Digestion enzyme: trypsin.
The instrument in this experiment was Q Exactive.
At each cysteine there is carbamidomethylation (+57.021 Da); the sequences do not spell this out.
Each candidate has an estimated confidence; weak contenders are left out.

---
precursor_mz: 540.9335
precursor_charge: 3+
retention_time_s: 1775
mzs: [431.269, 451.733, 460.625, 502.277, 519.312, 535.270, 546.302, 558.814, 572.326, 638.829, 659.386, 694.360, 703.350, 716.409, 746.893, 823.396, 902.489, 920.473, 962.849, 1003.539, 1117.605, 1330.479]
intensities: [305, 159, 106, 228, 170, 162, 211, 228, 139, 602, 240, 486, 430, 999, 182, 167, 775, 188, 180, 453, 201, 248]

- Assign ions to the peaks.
  431.269: y3
502.277: y8(2+)
546.302: y4
558.814: y9(2+)
638.829: y10(2+)
659.386: y5
703.350: y11(2+)
716.409: y6
902.489: y7
1003.539: y8

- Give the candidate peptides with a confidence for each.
  NTECLTWGIDKQR (very strong)

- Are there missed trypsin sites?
  The chain stayed uncut after K11, which makes 1.

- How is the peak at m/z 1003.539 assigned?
  The ion y8 gives the peak at m/z 1003.539; it corresponds to the last 8 residues (TWGIDKQR), charge 1+.

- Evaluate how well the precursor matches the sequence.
  Theoretical m/z = 540.9315, thus error = +3.7 ppm.